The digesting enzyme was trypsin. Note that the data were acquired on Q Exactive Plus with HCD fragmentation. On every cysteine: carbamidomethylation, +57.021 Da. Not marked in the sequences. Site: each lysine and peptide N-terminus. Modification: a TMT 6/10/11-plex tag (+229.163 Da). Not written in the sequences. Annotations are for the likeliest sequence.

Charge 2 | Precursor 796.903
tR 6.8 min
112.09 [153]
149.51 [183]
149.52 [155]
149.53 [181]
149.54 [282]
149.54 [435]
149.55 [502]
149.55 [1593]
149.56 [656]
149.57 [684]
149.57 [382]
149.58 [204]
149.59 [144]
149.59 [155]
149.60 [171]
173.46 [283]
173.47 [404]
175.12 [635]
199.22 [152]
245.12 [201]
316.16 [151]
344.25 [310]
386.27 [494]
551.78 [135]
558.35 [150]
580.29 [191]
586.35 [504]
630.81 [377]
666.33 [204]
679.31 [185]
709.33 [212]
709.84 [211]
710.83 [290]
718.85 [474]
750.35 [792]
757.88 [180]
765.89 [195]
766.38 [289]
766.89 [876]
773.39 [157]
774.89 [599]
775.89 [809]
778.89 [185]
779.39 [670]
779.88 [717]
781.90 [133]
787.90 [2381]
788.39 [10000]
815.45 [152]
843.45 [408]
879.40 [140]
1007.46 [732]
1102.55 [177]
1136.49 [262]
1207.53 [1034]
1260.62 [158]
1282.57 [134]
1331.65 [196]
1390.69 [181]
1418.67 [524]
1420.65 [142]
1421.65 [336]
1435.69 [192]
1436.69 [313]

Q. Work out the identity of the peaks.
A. 112.09 imm R-NH3, 175.12 y1+, 245.12 y2-NH3+, 316.16 y3-NH3+, 386.27 b1+, 551.78 b8++, 558.35 a3+, 580.29 b9++, 586.35 b3+, 630.81 b10++, 666.33 b11++, 679.31 y7+, 709.84 b12++, 750.35 y8+, 787.90 precursor-H2O++, 788.39 precursor-NH3++, 815.45 a5+, 843.45 b5+, 879.40 y9+, 1007.46 y10+, 1102.55 b8+, 1136.49 y11+, 1207.53 y12+, 1260.62 b10+, 1331.65 b11+

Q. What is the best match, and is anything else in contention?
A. RAEQEAGMGTASR, very strong

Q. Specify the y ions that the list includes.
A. y1, y7, y8, y9, y10, y11 and y12.

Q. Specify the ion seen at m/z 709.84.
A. m/z 709.84 is identified as b12++, representing the first 12 residues (RAEQEAGMGTAS), charge 2+.

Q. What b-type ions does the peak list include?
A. b1, b3, b5, b8, b9, b10, b11 and b12.